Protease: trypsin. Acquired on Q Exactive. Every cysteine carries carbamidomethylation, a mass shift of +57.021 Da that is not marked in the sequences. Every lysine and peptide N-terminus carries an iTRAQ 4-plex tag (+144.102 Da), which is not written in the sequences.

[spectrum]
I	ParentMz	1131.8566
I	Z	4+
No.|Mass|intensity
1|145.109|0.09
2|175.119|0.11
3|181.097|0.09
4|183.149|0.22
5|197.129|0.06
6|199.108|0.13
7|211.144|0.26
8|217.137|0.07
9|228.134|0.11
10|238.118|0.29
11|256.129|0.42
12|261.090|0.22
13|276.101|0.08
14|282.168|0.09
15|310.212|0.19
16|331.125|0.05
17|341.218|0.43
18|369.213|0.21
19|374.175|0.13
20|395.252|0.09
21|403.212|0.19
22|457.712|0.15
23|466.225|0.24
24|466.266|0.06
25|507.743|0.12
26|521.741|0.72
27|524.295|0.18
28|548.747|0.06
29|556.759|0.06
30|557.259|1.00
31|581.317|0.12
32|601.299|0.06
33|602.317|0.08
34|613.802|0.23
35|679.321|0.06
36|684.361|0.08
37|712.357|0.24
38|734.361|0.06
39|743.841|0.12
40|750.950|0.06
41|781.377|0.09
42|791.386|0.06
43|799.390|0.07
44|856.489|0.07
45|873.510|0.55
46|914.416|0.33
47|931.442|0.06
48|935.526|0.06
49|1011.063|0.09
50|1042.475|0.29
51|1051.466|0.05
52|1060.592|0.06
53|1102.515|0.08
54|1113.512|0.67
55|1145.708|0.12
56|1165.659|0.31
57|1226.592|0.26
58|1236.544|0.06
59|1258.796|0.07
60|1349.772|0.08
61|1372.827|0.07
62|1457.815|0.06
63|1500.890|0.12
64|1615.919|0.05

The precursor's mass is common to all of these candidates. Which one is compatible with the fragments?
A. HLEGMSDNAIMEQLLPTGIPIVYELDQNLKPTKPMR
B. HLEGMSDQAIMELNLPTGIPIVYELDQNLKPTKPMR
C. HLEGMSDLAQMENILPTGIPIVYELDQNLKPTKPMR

Candidate B, HLEGMSDQAIMELNLPTGIPIVYELDQNLKPTKPMR.

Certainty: high, 99%
Explained peaks: 557.259 is b9++, 521.741 is b8++, 1113.512 is b9, 873.510 is y6, 341.218 is LNL internal, 256.129 is PTG internal, 914.416 is b7, 1165.659 is y17++, 238.118 is PTG-H2O internal, 1042.475 is b8, 211.144 is LP internal, 1226.592 is b10, 712.357 is b5, 613.802 is b10++, 261.090 is ME internal, 183.149 is LP-CO internal, 369.213 is LPTG internal, 310.212 is PIV internal, 403.212 is y3, 524.295 is b3, 457.712 is b7++, 199.108 is PT internal, 374.175 is IME internal, 581.317 is b4, 1145.708 is y7, 743.841 is b12++, 1500.890 is y10, 175.119 is y1, 228.134 is LN internal, 282.168 is b1, 1011.063 is y14++, 395.252 is b2, 181.097 is PT-H2O internal, 781.377 is b6-H2O, 145.109 is tag ion, 1349.772 is y21++, 276.101 is GMS internal, 602.317 is PIVYE internal, 684.361 is a5, 1372.827 is y9, 799.390 is b6, 1258.796 is y8, 856.489 is y6-NH3, 1060.592 is y15++, 679.321 is b11++, 791.386 is b13-H2O++, 750.950 is y10++, 548.747 is b9-NH3++, 466.266 is PTGIP internal, 1615.919 is y11, 331.125 is SDQ internal